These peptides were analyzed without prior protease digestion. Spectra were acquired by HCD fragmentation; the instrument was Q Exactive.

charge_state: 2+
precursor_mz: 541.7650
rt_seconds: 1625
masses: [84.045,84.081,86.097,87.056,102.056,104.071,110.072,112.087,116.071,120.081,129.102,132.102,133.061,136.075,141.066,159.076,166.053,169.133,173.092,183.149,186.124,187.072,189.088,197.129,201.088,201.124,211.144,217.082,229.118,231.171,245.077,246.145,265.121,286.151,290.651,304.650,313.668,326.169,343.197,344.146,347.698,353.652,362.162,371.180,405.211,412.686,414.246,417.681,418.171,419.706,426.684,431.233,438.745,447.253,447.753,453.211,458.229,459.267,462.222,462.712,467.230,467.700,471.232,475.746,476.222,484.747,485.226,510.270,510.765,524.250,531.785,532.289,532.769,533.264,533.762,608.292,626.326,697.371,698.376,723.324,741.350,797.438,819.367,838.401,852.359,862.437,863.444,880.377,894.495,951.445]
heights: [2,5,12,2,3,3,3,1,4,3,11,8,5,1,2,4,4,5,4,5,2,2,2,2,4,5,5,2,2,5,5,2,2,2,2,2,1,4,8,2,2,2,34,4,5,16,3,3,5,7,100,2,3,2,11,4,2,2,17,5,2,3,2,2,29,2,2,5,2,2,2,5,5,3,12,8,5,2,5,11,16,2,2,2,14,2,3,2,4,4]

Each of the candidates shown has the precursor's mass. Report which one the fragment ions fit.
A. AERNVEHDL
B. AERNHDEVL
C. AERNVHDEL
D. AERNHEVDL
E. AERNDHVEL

B

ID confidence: 99%
Peaks accounted for: 84.045 (E-H2O immonium); 86.097 (L/I immonium); 87.056 (N immonium); 102.056 (E immonium); 110.072 (H immonium); 112.087 (R-NH3 immonium); 132.102 (y1); 173.092 (a2); 201.088 (b2); 201.124 (EV-CO internal); 217.082 (DE-CO internal); 229.118 (EV internal); 231.171 (y2); 245.077 (DE internal); 286.151 (ER internal); 304.650 (b5^2+); 344.146 (DEV internal); 353.652 (b6-NH3^2+); 362.162 (b6^2+); 417.681 (b7-H2O^2+); 418.171 (b7-NH3^2+); 426.684 (b7^2+); 467.700 (b8-NH3^2+); 471.232 (b4); 476.222 (b8^2+); 532.769 (parent-H2O^2+); 608.292 (b5); 723.324 (b6); 852.359 (b7); 951.445 (b8)